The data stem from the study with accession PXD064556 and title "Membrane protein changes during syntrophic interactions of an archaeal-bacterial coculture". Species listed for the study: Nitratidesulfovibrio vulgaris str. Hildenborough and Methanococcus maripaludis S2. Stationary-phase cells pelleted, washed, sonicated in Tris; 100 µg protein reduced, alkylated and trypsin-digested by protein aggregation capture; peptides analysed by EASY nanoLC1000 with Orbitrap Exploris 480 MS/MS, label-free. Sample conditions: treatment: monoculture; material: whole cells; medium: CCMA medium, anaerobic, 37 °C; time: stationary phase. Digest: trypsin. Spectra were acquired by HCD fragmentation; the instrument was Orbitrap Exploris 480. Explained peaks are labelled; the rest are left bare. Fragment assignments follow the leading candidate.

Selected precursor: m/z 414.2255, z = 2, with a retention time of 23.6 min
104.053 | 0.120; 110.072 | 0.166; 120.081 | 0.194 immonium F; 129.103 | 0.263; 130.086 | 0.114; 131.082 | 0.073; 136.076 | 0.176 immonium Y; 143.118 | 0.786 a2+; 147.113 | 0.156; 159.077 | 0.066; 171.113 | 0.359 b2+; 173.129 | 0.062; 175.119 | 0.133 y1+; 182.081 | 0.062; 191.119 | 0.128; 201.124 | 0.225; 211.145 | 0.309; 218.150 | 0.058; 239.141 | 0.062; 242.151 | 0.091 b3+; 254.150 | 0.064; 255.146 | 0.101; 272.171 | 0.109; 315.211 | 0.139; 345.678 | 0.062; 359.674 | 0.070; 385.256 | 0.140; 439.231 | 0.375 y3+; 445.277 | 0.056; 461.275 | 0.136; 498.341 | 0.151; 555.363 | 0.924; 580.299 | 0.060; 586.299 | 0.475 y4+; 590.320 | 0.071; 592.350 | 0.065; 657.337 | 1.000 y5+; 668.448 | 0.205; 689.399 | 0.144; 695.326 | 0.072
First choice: GLAFYTR - 0.90
PTMs: none
Molecular formula: C39H58N10O10
Error: +3.3 ppm
Backbone bonds with an ion: 4 of 6
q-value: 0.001
Precursor neutral mass: 826.436 Da
Order taken from the database: G1-L2, Y5-T6